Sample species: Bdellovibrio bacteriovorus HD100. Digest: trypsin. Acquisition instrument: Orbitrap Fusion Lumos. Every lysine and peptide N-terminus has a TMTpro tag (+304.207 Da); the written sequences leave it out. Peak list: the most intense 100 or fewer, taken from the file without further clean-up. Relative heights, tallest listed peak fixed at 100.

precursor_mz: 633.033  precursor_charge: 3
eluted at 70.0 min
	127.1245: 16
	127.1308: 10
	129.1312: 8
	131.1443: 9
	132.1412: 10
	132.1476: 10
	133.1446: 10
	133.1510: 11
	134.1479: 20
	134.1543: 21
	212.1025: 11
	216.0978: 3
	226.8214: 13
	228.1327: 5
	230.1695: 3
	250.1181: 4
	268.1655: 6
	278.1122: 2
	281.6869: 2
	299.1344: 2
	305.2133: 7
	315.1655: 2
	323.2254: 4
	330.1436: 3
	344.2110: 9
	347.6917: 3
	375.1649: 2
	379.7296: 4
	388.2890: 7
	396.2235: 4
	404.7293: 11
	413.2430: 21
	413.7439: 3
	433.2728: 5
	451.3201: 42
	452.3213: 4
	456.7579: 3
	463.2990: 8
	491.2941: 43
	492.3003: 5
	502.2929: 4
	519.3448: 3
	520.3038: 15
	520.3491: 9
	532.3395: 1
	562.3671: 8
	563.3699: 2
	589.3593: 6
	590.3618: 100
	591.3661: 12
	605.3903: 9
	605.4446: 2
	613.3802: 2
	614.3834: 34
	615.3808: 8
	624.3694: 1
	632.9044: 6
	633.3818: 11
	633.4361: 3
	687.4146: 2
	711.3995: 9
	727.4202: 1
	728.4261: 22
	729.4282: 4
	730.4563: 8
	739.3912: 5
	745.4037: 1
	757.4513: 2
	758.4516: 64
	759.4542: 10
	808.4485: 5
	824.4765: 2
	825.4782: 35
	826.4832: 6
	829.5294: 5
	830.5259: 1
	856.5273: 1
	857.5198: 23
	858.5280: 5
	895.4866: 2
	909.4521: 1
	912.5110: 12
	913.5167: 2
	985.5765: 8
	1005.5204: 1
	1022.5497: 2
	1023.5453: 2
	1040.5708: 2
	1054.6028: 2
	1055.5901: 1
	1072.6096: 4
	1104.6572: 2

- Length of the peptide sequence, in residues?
  Its length is 11 residues.

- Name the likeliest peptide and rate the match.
  WVPAVQSPNYK (almost certain, 99%)

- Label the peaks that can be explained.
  {"451.3201": "y1", "614.3834": "y2", "728.4261": "y3", "825.4782": "y4", "413.2430": "y4++", "912.5110": "y5", "456.7579": "y5++", "1040.5708": "y6", "491.2941": "b1", "590.3618": "b2", "687.4146": "b3", "758.4516": "b4", "857.5198": "b5", "985.5765": "b6", "1072.6096": "b7", "711.3995": "y3-NH3", "808.4485": "y4-NH3", "404.7293": "y4-NH3++", "895.4866": "y5-NH3", "1022.5497": "y6-H2O", "1023.5453": "y6-NH3", "1054.6028": "b7-H2O", "1055.5901": "b7-NH3", "463.2990": "a1", "562.3671": "a2", "730.4563": "a4", "829.5294": "a5", "212.1025": "internal PN", "216.0978": "internal QS", "228.1327": "internal VQ", "250.1181": "internal NY-CO", "268.1655": "internal VPA", "278.1122": "internal NY", "299.1344": "internal SPN", "315.1655": "internal VQS", "375.1649": "internal PNY", "396.2235": "internal PAVQ", "305.2133": "tag ion", "127.1245": "reporter", "127.1308": "reporter", "129.1312": "reporter", "131.1443": "reporter", "132.1412": "reporter", "132.1476": "reporter", "133.1446": "reporter", "133.1510": "reporter", "134.1479": "reporter", "134.1543": "reporter", "413.7439": "y4++ isotope", "452.3213": "y1 isotope", "492.3003": "b1 isotope", "563.3699": "a2 isotope", "591.3661": "b2 isotope", "615.3808": "y2 isotope", "729.4282": "y3 isotope", "759.4542": "b4 isotope", "826.4832": "y4 isotope", "830.5259": "a5 isotope", "858.5280": "b5 isotope", "913.5167": "y5 isotope"}

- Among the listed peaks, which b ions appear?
  b1, b2, b3, b4, b5, b6 and b7.

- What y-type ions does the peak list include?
  y1, y2, y3, y4, y5 and y6.